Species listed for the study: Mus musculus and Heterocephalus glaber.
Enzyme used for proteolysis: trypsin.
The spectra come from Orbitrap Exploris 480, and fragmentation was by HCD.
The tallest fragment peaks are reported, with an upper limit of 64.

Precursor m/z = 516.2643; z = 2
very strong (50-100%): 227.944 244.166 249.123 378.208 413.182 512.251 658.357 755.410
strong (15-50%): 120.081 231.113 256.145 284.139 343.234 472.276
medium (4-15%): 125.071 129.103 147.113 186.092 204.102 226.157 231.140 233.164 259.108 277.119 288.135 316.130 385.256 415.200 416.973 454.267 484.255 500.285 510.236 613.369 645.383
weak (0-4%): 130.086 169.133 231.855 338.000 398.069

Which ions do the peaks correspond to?
y1+: 147.113
y2+: 244.166
y3+: 343.234
y4+: 472.276
y5+: 658.357
y6+: 755.410
y6++: 378.208
b2+: 277.119
y1-H2O+: 129.103
y1-NH3+: 130.086
y2-H2O+: 226.157
y4-H2O+: 454.267
b2-H2O+: 259.108
a2+: 249.123
PW-CO internal: 256.145
PW internal: 284.139
WE-CO internal: 288.135
WE internal: 316.130
PWE internal: 413.182
WEV internal: 415.200
PWEV internal: 512.251
imm(F): 120.081

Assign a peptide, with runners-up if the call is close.
EFPWEVPK (firm)

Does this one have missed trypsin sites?
No missed sites.